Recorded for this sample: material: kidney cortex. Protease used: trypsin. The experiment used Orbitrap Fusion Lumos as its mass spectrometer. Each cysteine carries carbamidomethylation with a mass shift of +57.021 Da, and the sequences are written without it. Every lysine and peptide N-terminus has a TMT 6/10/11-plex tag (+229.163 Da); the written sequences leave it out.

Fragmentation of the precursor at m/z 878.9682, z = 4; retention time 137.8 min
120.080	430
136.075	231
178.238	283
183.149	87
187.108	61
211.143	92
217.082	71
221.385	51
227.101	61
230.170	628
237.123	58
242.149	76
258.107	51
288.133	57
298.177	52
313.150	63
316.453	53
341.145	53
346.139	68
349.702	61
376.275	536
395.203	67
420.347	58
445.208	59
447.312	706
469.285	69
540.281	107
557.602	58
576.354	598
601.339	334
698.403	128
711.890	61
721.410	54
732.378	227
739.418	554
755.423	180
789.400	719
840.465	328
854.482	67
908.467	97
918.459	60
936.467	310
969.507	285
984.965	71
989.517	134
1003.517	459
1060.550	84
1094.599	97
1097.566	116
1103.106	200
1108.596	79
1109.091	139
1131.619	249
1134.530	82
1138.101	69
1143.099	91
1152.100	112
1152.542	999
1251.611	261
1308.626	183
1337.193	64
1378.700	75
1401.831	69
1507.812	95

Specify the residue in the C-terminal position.
Residue: lysine (K).

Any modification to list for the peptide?
Negative.

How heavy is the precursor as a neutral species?
3511.844 Da [(m/z − 1.00728) × 4].

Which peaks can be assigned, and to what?
376.275 -> y1, 447.312 -> y2, 576.354 -> y3, 739.418 -> y4, 840.465 -> y5, 969.507 -> y6, 1097.566 -> y7, 1507.812 -> y11, 1103.106 -> y15++, 1131.619 -> y16++, 601.339 -> b3, 732.378 -> b4, 789.400 -> b5, 936.467 -> b6, 1152.542 -> b8, 1251.611 -> b9, 1308.626 -> b10, 1003.517 -> b14++, 1152.100 -> b17++, 1337.193 -> b20++, 721.410 -> y4-H2O, 540.281 -> y7-H2O++, 1094.599 -> y15-NH3++, 918.459 -> b6-H2O, 1134.530 -> b8-H2O, 1143.099 -> b17-H2O++, 1378.700 -> b21-H2O++, 908.467 -> a6, 183.149 -> internal-PL-CO, 211.143 -> internal-PL, 217.082 -> internal-TD, 227.101 -> internal-PE, 242.149 -> internal-LQ, 258.107 -> internal-QE, 298.177 -> internal-PLS, 341.145 -> internal-PEN, 698.403 -> internal-PENK, 120.080 -> imm. F, 136.075 -> imm. Y, 230.170 -> tag ion

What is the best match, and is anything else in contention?
LEEMGFTDVGPENKPLSLQETYEAK (0.99)

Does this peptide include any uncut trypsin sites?
Count: 0.